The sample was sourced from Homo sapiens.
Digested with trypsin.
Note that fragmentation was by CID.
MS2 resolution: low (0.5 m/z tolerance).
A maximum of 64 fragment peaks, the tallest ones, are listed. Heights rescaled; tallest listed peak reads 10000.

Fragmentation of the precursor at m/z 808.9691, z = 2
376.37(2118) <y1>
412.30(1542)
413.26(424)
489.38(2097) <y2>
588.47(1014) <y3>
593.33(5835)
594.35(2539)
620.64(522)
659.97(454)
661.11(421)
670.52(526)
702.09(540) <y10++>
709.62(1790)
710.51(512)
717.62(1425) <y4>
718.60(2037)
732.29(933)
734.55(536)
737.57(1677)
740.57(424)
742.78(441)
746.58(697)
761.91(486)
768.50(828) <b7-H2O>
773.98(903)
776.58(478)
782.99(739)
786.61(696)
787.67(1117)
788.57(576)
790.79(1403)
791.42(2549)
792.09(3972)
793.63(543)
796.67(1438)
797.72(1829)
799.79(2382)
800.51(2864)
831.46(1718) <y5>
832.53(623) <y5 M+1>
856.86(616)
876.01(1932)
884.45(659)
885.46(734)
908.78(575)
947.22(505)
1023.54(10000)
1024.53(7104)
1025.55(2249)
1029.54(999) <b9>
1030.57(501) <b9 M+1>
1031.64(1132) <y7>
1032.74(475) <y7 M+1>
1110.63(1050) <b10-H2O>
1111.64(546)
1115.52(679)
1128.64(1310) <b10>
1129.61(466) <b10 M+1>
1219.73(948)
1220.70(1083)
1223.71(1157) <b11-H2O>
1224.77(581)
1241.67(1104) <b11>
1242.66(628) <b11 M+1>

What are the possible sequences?
TIEIESLNEVLK(tmt)
Estimated confidence: near certain, 99%
Close rivals: none